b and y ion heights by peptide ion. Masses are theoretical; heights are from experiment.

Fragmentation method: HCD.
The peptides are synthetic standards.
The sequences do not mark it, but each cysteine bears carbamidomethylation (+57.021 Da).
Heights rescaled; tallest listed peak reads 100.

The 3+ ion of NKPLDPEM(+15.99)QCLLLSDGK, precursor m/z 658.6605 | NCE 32
<peaks>
moz=147.113 int=18 assignment=y1
moz=204.134 int=65 assignment=y2
moz=243.145 int=47 assignment=b2
moz=319.161 int=29 assignment=y3
moz=333.184 int=5 assignment=b6++
moz=340.198 int=3 assignment=b3
moz=397.706 int=5 assignment=b7++
moz=406.193 int=100 assignment=y4
moz=453.282 int=7 assignment=b4
moz=471.223 int=9 assignment=b8++
moz=519.277 int=88 assignment=y5
moz=535.253 int=6 assignment=b9++
moz=568.309 int=72 assignment=b5
moz=590.789 int=10 assignment=y10++
moz=615.268 int=10 assignment=b10++
moz=632.361 int=86 assignment=y6
moz=665.362 int=4 assignment=b6
moz=703.836 int=31 assignment=y12++
moz=728.352 int=4 assignment=b12++
moz=745.445 int=59 assignment=y7
moz=761.350 int=7 assignment=y13++
moz=794.404 int=36 assignment=b7
moz=866.418 int=9 assignment=y15++
moz=905.476 int=53 assignment=y8
moz=941.440 int=12 assignment=b8
moz=1033.535 int=24 assignment=y9
moz=1069.498 int=8 assignment=b9
moz=1180.570 int=13 assignment=y10
moz=1229.529 int=2 assignment=b10
moz=1309.613 int=3 assignment=y11
moz=1406.665 int=7 assignment=y12
moz=1521.692 int=2 assignment=y13
</peaks>

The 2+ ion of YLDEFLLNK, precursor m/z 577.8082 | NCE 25
<peaks>
moz=147.113 int=5 assignment=y1
moz=261.156 int=19 assignment=y2
moz=277.155 int=57 assignment=b2
moz=374.240 int=15 assignment=y3
moz=392.182 int=13 assignment=b3
moz=487.324 int=10 assignment=y4
moz=496.277 int=3 assignment=y8++
moz=521.224 int=4 assignment=b4
moz=634.392 int=14 assignment=y5
moz=668.293 int=3 assignment=b5
moz=763.435 int=11 assignment=y6
moz=781.377 int=3 assignment=b6
moz=878.462 int=100 assignment=y7
moz=894.461 int=1 assignment=b7
moz=991.546 int=16 assignment=y8
</peaks>

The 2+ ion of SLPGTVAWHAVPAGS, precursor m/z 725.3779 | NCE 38
<peaks>
moz=106.050 int=7 assignment=y1
moz=163.071 int=6 assignment=y2
moz=201.123 int=9 assignment=b2
moz=234.108 int=9 assignment=y3
moz=331.161 int=100 assignment=y4
moz=355.198 int=9 assignment=b4
moz=430.230 int=7 assignment=y5
moz=638.326 int=5 assignment=y7
moz=824.405 int=2 assignment=y8
moz=895.442 int=2 assignment=y9
moz=949.489 int=2 assignment=b9
moz=1020.526 int=4 assignment=b10
moz=1119.595 int=1 assignment=b11
moz=1152.580 int=2 assignment=y12
moz=1249.632 int=2 assignment=y13
</peaks>

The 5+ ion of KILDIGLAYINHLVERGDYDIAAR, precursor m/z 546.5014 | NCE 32
<peaks>
moz=175.119 int=37 assignment=y1
moz=215.642 int=6 assignment=y4++
moz=242.186 int=6 assignment=b2
moz=246.156 int=22 assignment=y2
moz=317.193 int=63 assignment=y3
moz=320.705 int=6 assignment=b6++
moz=430.277 int=31 assignment=y4
moz=470.297 int=54 assignment=b4
moz=505.595 int=19 assignment=y13+++
moz=518.762 int=6 assignment=y9++
moz=543.609 int=26 assignment=y14+++
moz=545.304 int=4 assignment=y5
moz=581.304 int=30 assignment=y15+++
moz=583.283 int=7 assignment=y10++
moz=583.381 int=13 assignment=b5
moz=632.818 int=28 assignment=y11++
moz=635.659 int=63 assignment=y16+++
moz=640.403 int=59 assignment=b6
moz=659.338 int=100 assignment=y17+++
moz=689.360 int=35 assignment=y12++
moz=697.032 int=13 assignment=y18+++
moz=708.367 int=9 assignment=y6
moz=716.039 int=17 assignment=y19+++
moz=753.487 int=19 assignment=b7
moz=757.889 int=28 assignment=y13++
moz=767.074 int=30 assignment=b20+++
moz=814.911 int=65 assignment=y14++
moz=871.453 int=24 assignment=y15++
moz=952.984 int=9 assignment=y16++
moz=988.503 int=7 assignment=y17++
</peaks>

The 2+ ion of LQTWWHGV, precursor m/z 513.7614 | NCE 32
<peaks>
moz=118.086 int=15 assignment=y1
moz=175.108 int=6 assignment=y2
moz=242.150 int=50 assignment=b2
moz=312.167 int=100 assignment=y3
moz=342.666 int=5 assignment=y5++
moz=343.198 int=6 assignment=b3
moz=498.246 int=40 assignment=y4
moz=684.325 int=19 assignment=y5
moz=785.373 int=77 assignment=y6
moz=913.432 int=7 assignment=y7
</peaks>

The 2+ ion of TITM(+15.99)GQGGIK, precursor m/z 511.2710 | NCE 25
<peaks>
moz=147.113 int=5 assignment=y1
moz=215.139 int=53 assignment=b2
moz=316.187 int=7 assignment=b3
moz=317.218 int=1 assignment=y3
moz=353.681 int=2 assignment=y7++
moz=374.240 int=4 assignment=y4
moz=404.205 int=100 assignment=y8++
moz=460.747 int=7 assignment=y9++
moz=463.222 int=2 assignment=b4
moz=559.320 int=17 assignment=y6
moz=706.355 int=12 assignment=y7
moz=807.403 int=91 assignment=y8
</peaks>

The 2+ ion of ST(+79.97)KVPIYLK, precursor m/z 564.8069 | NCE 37
<peaks>
moz=147.113 int=31 assignment=y1
moz=260.197 int=21 assignment=y2
moz=317.202 int=3 assignment=y5++
moz=397.148 int=1 assignment=b3
moz=423.260 int=29 assignment=y3
moz=430.784 int=2 assignment=y7++
moz=536.344 int=6 assignment=y4
moz=633.397 int=100 assignment=y5
moz=732.465 int=33 assignment=y6
moz=860.560 int=6 assignment=y7
</peaks>

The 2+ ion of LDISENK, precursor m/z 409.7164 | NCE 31
<peaks>
moz=147.113 int=24 assignment=y1
moz=229.118 int=56 assignment=b2
moz=261.156 int=75 assignment=y2
moz=295.661 int=2 assignment=y5++
moz=390.198 int=17 assignment=y3
moz=429.234 int=2 assignment=b4
moz=477.230 int=98 assignment=y4
moz=558.277 int=2 assignment=b5
moz=590.314 int=87 assignment=y5
moz=705.341 int=100 assignment=y6
</peaks>

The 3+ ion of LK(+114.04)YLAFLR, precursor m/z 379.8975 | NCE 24
<peaks>
moz=175.119 int=13 assignment=y1
moz=218.139 int=9 assignment=y3++
moz=253.658 int=3 assignment=y4++
moz=288.203 int=33 assignment=y2
moz=310.200 int=2 assignment=y5++
moz=356.229 int=9 assignment=b2
moz=435.271 int=88 assignment=y3
moz=506.309 int=100 assignment=y4
moz=512.801 int=2 assignment=y7++
moz=519.293 int=30 assignment=b3
moz=619.393 int=13 assignment=y5
moz=632.377 int=18 assignment=b4
moz=703.414 int=7 assignment=b5
moz=782.456 int=13 assignment=y6
</peaks>